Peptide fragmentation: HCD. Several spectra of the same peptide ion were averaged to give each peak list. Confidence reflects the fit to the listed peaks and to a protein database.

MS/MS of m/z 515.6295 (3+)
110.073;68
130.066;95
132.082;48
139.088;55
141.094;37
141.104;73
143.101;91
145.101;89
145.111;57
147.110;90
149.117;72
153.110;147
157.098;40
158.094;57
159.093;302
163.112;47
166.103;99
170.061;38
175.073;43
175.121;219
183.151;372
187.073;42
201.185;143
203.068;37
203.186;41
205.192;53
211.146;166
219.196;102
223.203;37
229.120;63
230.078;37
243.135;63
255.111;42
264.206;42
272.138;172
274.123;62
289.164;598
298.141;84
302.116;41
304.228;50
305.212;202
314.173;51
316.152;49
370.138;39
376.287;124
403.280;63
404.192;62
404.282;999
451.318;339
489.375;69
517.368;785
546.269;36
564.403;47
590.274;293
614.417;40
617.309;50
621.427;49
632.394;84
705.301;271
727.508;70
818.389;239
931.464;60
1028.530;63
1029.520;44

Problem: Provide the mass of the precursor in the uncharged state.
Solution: Using (m/z − 1.00728) × 3, the mass is 1543.867 Da.

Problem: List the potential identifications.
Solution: (+304.21)-VLPIIDWDNR [almost certain]

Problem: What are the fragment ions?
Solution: {"y1": 175.121, "y2": 289.164, "y3": 404.192, "y4": 590.274, "y5": 705.301, "y6": 818.389, "y7": 931.464, "y8": 1028.530, "b1": 404.282, "b2": 517.368, "b3": 614.417, "b4": 727.508, "y1-NH3": 158.094, "y2-NH3": 272.138, "a1": 376.287, "a2": 489.375, "internal LP-CO": 183.151, "internal LP": 211.146, "internal ID": 229.120, "internal DN": 230.078, "internal DW-CO": 274.123, "internal DW": 302.116, "W immonium": 159.093, "intact tag": 305.212, "y8 isotope": 1029.520}

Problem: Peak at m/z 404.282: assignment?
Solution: At m/z 404.282 the ion is b1, which denotes the first residue (V), charge 1+.

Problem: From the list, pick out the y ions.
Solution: y1, y2, y3, y4, y5, y6, y7 and y8.

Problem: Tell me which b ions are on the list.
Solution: b1, b2, b3 and b4.

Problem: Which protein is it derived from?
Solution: Phosphoadenosine 5'-phosphosulfate reductase (cysH, P17854), residues 179 to 188.